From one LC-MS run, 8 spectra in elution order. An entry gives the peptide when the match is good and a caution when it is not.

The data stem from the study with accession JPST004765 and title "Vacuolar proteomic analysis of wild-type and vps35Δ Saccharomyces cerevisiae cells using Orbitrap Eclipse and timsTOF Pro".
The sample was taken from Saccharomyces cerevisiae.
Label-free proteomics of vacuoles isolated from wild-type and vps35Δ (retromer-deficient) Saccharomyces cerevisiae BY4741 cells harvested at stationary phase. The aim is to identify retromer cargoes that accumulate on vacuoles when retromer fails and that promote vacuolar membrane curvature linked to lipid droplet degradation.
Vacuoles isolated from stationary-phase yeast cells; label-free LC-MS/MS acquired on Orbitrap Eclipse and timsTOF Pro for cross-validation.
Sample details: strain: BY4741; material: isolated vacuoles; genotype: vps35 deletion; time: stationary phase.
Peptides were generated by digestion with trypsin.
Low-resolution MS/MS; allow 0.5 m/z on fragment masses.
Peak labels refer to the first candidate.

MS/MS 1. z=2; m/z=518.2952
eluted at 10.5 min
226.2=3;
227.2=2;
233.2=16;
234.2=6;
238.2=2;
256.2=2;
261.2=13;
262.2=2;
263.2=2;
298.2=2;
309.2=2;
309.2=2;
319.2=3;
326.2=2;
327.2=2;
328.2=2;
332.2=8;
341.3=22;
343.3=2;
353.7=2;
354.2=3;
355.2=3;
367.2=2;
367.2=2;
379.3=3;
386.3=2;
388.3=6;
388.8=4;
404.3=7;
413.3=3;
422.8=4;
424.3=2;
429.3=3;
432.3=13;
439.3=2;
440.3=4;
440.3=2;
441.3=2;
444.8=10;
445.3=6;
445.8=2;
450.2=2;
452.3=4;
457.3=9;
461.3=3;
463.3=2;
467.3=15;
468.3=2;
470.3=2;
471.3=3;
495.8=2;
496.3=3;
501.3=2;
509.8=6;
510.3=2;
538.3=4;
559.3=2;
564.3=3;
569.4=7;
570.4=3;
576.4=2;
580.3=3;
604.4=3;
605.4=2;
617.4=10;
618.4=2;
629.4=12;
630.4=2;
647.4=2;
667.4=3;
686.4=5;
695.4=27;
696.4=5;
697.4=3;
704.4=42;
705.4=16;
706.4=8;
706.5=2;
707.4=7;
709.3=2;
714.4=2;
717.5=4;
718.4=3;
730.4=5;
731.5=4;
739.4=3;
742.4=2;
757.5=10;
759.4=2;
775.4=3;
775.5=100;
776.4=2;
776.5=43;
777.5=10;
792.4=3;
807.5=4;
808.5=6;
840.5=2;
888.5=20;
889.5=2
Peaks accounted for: a2 = 233.2, b2 = 261.2, y2 = 262.2, y3 = 319.2, b3 = 332.2, y4 = 432.3, y8(2+) = 444.8, b5 = 604.4, y5 = 617.4, y5 isotope = 618.4, y6-18 = 686.4, y6 = 704.4, y6 isotope = 705.4, b6 = 717.5, b7-17 or y7-18 = 757.5, y7 = 775.5, y7 isotope = 776.4, y8 = 888.5
Candidate peptides:
- FLASK(cam)LGDK | strong
Modifications: carbamidomethylation on K5

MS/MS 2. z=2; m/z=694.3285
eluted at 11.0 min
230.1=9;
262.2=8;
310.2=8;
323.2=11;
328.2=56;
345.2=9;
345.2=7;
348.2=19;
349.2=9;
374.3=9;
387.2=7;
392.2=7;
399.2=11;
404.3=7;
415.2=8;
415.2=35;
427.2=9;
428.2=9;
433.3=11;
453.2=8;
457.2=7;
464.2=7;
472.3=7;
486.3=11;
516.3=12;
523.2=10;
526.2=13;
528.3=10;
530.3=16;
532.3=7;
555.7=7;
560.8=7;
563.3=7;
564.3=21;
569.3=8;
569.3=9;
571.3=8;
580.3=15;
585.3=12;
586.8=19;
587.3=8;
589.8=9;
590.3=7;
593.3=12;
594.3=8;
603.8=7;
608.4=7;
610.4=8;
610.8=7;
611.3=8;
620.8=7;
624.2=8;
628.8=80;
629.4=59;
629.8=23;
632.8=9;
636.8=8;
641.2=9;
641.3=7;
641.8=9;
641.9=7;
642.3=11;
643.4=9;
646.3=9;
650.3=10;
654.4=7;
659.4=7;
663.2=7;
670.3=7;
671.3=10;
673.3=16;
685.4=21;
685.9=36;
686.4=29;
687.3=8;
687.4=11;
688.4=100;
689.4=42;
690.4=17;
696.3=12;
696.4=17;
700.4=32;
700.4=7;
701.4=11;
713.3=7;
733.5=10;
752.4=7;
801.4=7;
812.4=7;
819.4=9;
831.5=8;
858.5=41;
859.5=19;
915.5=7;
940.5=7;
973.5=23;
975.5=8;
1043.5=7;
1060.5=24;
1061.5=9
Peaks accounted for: b3-18 = 310.2, b3 = 328.2, y3 = 348.2, a4 = 387.2, b4 = 415.2, b5 = 530.3, b6-18 = 569.3, y11(2+) = 580.3, b6 = 587.3, y12(2+) = 628.8, y6-18 = 670.3, y6-17 = 671.3, prec-18(2+) = 685.4, y6 = 688.4, y6 isotope = 689.4, b7 = 700.4, y7 = 801.4, y8 = 858.5, y8 isotope = 859.5, y9 = 973.5, y10-17 = 1043.5, y10 = 1060.5, y10 isotope = 1061.5
Candidate peptides:
- MPVSN(deam)GIPNESNK | very strong
Modifications: deamidation on N5

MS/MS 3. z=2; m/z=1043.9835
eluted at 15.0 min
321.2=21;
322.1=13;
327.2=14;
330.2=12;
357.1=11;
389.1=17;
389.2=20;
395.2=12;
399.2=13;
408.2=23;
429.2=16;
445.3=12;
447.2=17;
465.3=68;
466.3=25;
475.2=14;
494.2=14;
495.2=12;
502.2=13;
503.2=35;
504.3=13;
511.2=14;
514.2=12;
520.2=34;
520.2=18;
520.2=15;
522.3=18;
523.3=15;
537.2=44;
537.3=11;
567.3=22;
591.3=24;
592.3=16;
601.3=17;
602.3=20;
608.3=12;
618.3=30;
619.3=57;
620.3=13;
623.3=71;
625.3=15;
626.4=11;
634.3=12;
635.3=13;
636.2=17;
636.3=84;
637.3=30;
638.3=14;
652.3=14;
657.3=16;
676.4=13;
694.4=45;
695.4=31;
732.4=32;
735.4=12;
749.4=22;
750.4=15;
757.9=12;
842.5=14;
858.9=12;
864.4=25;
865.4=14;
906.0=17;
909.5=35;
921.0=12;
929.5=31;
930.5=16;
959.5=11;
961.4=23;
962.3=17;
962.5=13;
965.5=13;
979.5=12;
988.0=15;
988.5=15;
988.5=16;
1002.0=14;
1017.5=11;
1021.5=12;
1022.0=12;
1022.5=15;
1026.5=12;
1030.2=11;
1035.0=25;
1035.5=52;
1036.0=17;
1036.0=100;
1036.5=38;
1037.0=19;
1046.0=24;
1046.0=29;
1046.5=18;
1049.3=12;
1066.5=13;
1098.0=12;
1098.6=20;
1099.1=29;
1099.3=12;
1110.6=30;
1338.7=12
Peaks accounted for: y3 = 321.2, b4-17 = 357.1, y4 = 408.2, y5-18 = 447.2, y5 = 465.3, y5 isotope = 466.3, b5-17 = 520.2, b5 = 537.2, a6 = 608.3, b6-18 = 618.3, b6-17 = 619.3, b6-17 isotope = 620.3, y7 = 623.3, b6 = 636.3, b6 isotope = 637.3, y8-18 = 676.4, y8 = 694.4, b7-17 = 732.4, b7 = 749.4, b8 = 864.4, b8 isotope = 865.4, y10 = 909.5, y19(2+) = 929.5, b9-17 = 961.4, b9-17 isotope = 962.3, y11 = 1022.5, prec-18(2+) = 1035.0, y14 = 1338.7
Candidate peptides:
- NN(deam)GSYVLDNSLTNAGTGSSSK | strong
- N(deam)NGSYVLDNSLTNAGTGSSSK | very weak
Modifications: deamidation on N2

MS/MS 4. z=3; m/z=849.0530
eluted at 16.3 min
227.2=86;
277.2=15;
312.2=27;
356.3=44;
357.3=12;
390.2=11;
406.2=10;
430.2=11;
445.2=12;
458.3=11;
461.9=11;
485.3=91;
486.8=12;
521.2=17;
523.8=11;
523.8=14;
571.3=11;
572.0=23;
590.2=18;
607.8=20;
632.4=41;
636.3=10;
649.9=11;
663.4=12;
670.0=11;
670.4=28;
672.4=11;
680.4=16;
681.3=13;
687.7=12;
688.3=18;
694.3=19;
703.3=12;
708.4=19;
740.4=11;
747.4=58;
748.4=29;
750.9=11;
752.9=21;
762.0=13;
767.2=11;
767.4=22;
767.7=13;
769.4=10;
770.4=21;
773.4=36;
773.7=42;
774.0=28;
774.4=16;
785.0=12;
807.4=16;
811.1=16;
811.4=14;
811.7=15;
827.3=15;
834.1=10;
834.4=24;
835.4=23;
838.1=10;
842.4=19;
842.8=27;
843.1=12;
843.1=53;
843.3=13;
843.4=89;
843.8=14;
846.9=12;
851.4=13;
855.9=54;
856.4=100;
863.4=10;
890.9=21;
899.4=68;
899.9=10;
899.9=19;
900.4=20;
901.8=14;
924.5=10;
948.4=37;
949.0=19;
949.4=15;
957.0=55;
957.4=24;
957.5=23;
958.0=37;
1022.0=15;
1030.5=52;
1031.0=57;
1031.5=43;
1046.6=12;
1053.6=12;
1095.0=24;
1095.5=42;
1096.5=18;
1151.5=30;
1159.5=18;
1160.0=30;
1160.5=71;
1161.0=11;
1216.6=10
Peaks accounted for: b2 = 227.2, y2 = 312.2, b3 = 356.3, b3 isotope = 357.3, b4 = 485.3, b5 = 632.4, y11(2+) = 636.3, y5 = 670.4, b6 = 747.4, b6 isotope = 748.4, y13(2+) = 750.9, y6 = 769.4, y20(3+) = 773.7, y14(2+) = 807.4, b7 = 834.4, prec-18(3+) = 843.1, y15(2+) = 855.9, y16(2+) = 899.4, y17(2+) = 957.0, y18(2+) = 1030.5, y19(2+) = 1095.0, y20(2+) or b10 = 1159.5
Candidate peptides:
- LLEEFDSPIDNGNESDVQTEHR picked at isotope +1 | strong
Modifications: none

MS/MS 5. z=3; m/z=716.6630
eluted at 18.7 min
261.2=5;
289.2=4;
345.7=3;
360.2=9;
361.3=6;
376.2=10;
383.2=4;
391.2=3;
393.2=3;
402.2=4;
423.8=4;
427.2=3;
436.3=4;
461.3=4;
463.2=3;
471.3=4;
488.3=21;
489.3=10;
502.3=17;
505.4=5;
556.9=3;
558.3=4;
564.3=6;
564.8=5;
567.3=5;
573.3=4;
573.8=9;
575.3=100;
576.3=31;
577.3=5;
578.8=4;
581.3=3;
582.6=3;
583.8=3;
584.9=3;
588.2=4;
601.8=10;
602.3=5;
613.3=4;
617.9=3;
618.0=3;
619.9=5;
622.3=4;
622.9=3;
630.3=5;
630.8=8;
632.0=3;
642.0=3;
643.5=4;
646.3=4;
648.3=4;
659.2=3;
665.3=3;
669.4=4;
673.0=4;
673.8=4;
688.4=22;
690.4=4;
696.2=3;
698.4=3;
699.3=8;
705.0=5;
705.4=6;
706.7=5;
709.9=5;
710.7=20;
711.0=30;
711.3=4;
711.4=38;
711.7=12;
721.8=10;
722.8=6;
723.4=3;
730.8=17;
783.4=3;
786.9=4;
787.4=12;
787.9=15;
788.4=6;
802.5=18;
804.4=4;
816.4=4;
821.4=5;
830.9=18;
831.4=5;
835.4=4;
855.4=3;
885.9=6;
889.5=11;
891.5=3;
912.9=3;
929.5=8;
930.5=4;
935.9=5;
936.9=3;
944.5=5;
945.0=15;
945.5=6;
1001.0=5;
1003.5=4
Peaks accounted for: b2 = 261.2, y3 = 360.2, b3 = 376.2, y4 = 488.3, y10(2+) = 502.3, y5 = 575.3, y6 = 688.4, prec-18(3+) = 711.0, b14-18(2+) = 721.8, b14(2+) = 730.8, y7 = 802.5, b7 = 816.4, y8 = 889.5, b8 = 929.5, b8 isotope = 930.5, y10 = 1003.5
Candidate peptides:
- FLDLSSEISEGGSNLSQGQR plus an aluminium ion in place of three protons (+23.958 Da), site not determined | strong

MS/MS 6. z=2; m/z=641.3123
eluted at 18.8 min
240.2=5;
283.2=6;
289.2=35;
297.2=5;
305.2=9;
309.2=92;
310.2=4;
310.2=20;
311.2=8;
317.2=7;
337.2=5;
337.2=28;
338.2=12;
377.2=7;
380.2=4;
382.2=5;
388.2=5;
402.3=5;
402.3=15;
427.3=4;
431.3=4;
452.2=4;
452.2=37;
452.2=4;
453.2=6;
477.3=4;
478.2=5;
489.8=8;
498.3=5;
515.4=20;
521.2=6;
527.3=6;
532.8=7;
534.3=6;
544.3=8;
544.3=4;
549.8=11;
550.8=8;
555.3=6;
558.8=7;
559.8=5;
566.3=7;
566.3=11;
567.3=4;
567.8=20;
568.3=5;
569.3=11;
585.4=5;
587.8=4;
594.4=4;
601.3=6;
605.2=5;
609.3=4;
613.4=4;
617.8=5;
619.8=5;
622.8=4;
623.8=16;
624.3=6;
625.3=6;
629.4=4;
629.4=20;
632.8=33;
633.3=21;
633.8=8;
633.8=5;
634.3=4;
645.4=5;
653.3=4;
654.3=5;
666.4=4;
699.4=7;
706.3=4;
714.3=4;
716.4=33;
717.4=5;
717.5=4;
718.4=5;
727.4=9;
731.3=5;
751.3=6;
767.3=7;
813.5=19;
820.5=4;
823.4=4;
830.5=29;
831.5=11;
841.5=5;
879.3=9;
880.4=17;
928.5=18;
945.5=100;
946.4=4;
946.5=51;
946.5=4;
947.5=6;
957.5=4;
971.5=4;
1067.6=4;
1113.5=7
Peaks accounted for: y2 = 289.2, a2 = 309.2, b2 = 337.2, y3 = 402.3, b3 = 452.2, y4-17 = 498.3, y4 = 515.4, b4 = 566.3, b4 isotope = 567.3, y5 = 629.4, b5 = 653.3, y6-17 = 699.4, y6 = 716.4, y6 isotope = 717.4, b6 = 767.3, y7-17 = 813.5, y7 = 830.5, y7 isotope = 831.5, b7 = 880.4, y8-17 = 928.5, y8 = 945.5, y8 isotope = 946.4
Candidate peptides:
- (+26)-FYDNSNLINR | moderate

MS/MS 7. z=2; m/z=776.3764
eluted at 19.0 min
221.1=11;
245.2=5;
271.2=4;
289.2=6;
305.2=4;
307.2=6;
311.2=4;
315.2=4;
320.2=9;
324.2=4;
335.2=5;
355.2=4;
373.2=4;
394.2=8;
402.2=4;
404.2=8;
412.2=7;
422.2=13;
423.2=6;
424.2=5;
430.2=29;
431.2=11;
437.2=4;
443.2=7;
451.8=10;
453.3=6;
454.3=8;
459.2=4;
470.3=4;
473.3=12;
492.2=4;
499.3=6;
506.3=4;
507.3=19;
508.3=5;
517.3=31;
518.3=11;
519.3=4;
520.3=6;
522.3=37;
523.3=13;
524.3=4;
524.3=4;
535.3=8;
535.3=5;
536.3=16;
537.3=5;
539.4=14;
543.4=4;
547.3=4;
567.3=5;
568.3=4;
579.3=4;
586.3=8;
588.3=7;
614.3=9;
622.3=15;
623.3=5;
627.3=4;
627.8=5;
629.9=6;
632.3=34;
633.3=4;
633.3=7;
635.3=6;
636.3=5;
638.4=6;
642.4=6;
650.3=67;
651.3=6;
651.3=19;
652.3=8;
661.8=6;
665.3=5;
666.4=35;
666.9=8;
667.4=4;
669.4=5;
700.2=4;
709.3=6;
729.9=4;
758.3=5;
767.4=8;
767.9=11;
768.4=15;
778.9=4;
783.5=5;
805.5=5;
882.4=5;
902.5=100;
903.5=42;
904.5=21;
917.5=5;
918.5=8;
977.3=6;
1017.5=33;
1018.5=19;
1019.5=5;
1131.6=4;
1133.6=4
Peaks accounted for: b2 = 221.1, a4 = 307.2, b4 = 335.2, b5-18 = 404.2, b5 = 422.2, y8(2+) = 451.8, a6 = 507.3, b6-18 = 517.3, b6-18 isotope = 518.3, y4 = 522.3, y4 isotope = 523.3, b6 = 535.3, a7 = 622.3, b7-18 = 632.3, b7-18 isotope = 633.3, y5 = 635.3, b7 = 650.3, b7 isotope = 651.3, y13(2+) = 666.4, prec-18(2+) = 767.4, y7 = 805.5, y8 = 902.5, y8 isotope = 903.5, b10 = 917.5, y9 = 1017.5, y9 isotope = 1018.5
Candidate peptides:
- GYGGSLDPGLLSMER | very strong
Modifications: none

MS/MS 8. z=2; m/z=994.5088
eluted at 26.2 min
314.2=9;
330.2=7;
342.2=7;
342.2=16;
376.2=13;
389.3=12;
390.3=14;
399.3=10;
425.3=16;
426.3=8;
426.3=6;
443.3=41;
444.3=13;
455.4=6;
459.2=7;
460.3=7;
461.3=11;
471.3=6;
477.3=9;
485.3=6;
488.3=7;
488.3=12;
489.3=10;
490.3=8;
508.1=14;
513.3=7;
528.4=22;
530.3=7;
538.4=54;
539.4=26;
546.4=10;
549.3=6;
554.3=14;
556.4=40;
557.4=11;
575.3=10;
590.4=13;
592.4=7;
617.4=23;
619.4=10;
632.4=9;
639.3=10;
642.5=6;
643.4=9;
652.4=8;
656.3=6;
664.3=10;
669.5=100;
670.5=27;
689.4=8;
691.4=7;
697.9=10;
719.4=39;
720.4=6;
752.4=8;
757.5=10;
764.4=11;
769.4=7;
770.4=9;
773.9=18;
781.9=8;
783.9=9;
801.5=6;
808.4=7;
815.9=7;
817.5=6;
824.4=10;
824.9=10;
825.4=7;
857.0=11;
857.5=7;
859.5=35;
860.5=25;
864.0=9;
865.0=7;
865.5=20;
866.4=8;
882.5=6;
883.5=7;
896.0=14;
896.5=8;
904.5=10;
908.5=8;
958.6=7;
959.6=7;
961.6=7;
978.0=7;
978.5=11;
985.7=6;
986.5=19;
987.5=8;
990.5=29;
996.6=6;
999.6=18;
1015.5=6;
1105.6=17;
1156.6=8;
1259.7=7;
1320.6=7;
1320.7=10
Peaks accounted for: b4-18 = 443.3, b4-18 isotope = 444.3, b4 = 461.3, y4-17 = 471.3, y4 = 488.3, b5 = 590.4, y5 = 617.4, a6 = 691.4, b6 = 719.4, b6 isotope = 720.4, y7 = 859.5, y14(2+) = 864.0, b7 = 882.5, y8 = 958.6, y9 = 1105.6
Candidate peptides:
- FILSEEYFVELENNLK picked at isotope +1 | strong
Modifications: none